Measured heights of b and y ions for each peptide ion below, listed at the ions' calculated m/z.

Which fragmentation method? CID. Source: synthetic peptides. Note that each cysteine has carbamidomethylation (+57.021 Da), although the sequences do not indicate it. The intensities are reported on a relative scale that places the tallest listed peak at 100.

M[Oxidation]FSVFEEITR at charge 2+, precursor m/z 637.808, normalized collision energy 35
* 276.17;11 = y2
* 295.11;42 = b2
* 382.14;13 = b3
* 389.25;12 = y3
* 481.21;7 = b4
* 518.29;17 = y4
* 564.29;2 = y9++
* 628.28;41 = b5
* 647.34;28 = y5
* 757.32;4 = b6
* 794.40;100 = y6
* 886.37;4 = b7
* 893.47;42 = y7
* 980.50;67 = y8
* 999.45;5 = b8
* 1100.50;3 = b9
* 1127.57;3 = y9

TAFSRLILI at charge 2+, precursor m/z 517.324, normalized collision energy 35
* 173.09;5 = b2
* 245.19;47 = y2
* 320.16;2 = b3
* 358.27;4 = y3
* 395.23;15 = b7++
* 431.28;19 = y7++
* 451.78;78 = b8++
* 471.35;2 = y4
* 563.29;4 = b5
* 627.46;2 = y5
* 676.38;13 = b6
* 714.49;7 = y6
* 789.46;100 = b7
* 861.56;24 = y7
* 902.55;33 = b8

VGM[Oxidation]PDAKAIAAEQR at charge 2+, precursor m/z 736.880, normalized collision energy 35
* 303.18;35 = y2
* 304.13;12 = b3
* 379.71;2 = y7++
* 401.19;3 = b4
* 432.22;10 = y3
* 443.76;2 = y8++
* 479.28;10 = y9++
* 503.26;18 = y4
* 516.21;13 = b5
* 521.27;3 = b11++
* 536.79;5 = y10++
* 574.29;45 = y5
* 585.79;100 = b12++
* 587.25;32 = b6
* 649.82;13 = b13++
* 658.84;32 = y12++
* 687.38;63 = y6
* 715.34;33 = b7
* 758.42;63 = y7
* 786.38;8 = b8
* 886.51;32 = y8
* 899.47;17 = b9
* 957.55;48 = y9
* 970.50;7 = b10
* 1041.54;7 = b11
* 1072.57;7 = y10
* 1169.63;75 = y11
* 1170.58;72 = b12
* 1298.64;20 = b13
* 1316.66;3 = y12

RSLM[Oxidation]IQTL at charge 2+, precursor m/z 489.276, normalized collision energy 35
* 233.15;38 = y2
* 357.22;2 = b3
* 361.21;10 = y3
* 373.20;6 = b6++
* 423.73;100 = b7++
* 474.29;7 = y4
* 504.26;9 = b4
* 617.34;15 = b5
* 734.41;1 = y6
* 745.40;57 = b6
* 846.45;15 = b7

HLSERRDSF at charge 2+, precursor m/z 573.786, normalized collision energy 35
* 251.15;27 = b2
* 338.18;1 = b3
* 390.22;16 = b6++
* 447.73;100 = b7++
* 467.22;21 = b4
* 491.25;35 = b8++
* 505.26;9 = y8++
* 524.25;6 = y4
* 623.33;5 = b5
* 680.35;39 = y5
* 809.39;1 = y6
* 896.42;5 = y7
* 1009.51;3 = y8

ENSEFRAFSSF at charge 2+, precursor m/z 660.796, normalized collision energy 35
* 244.09;6 = b2
* 253.12;37 = y2
* 331.12;3 = b3
* 340.15;38 = y3
* 382.17;1 = b6++
* 431.22;1 = y7++
* 460.17;8 = b4
* 487.22;23 = y4
* 491.22;4 = b8++
* 495.74;6 = y8++
* 534.74;5 = b9++
* 539.25;6 = y9++
* 558.26;15 = y5
* 578.26;37 = b10++
* 596.28;11 = y10++
* 607.24;6 = b5
* 714.36;41 = y6
* 763.34;20 = b6
* 834.37;27 = b7
* 861.43;51 = y7
* 981.44;100 = b8
* 990.47;18 = y8
* 1068.47;46 = b9
* 1077.50;33 = y9
* 1155.51;9 = b10